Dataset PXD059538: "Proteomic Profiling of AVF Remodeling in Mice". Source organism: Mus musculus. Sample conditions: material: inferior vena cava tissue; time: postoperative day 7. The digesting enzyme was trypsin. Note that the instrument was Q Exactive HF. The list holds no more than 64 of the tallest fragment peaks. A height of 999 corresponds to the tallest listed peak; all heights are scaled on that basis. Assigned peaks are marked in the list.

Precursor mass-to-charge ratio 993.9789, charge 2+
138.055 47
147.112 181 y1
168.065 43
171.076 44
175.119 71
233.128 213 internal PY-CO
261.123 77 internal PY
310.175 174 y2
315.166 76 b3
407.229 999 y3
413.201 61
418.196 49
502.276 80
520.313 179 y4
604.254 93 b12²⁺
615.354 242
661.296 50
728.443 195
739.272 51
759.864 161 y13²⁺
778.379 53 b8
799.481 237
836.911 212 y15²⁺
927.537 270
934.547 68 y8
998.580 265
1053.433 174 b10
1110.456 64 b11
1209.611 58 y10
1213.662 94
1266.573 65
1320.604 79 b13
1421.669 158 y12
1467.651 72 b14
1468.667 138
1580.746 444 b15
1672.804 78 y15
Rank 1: KGEPGPPDC(cam)DGPLFLPYK (0.90)
PTMs: carbamidomethylation on C9 | Chemical formula: C91H135N21O27S | Theoretical neutral mass: 1985.9557 Da | Mass error: -6.3 ppm | Backbone bonds with an ion: 12 of 17 | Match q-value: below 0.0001 | Source protein: Ribosome-binding protein 1 (Rrbp1, Q99PL5) | Residues: 837-854 | Organism: Mus musculus | Order not fixed by the main ion series: K1-E3, P4-G5, P7-D8, C9-D10